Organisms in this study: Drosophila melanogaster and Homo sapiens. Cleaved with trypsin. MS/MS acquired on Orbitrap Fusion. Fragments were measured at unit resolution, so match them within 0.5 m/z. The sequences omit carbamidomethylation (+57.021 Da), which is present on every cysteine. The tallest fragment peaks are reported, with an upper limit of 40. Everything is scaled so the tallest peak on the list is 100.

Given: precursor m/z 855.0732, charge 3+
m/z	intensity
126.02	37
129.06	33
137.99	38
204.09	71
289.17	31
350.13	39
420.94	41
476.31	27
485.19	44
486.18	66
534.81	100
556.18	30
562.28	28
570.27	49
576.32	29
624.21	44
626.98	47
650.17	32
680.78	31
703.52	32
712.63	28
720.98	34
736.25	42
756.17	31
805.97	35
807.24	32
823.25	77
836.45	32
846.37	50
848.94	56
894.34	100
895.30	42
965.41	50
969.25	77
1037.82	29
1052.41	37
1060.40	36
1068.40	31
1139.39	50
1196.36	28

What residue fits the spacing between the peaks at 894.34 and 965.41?
Gap of 71.07 observed, consistent with residue mass 71.04 for alanine (A).

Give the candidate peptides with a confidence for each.
REEAPGGGSQVALDGSSASACSSLAAK [99%]

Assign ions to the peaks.
m/z 894.34: y9
m/z 534.81: b11++
m/z 969.25: b10
m/z 823.25: b9-H2O
m/z 486.18: b4
m/z 848.94: precursor-H2O+++
m/z 965.41: y10
m/z 570.27: b12++ or y12++
m/z 626.98: b13++
m/z 485.19: b10++
m/z 736.25: y7
m/z 895.30: y9 13C
m/z 1052.41: y11
m/z 129.06: a1 or y1-H2O
m/z 807.24: y8
m/z 756.17: b16++
m/z 1068.40: b11
m/z 289.17: y3
m/z 1037.82: b22++
m/z 576.32: y6
m/z 1196.36: y13
m/z 712.63: y15++ or b15++
m/z 476.31: b10-H2O++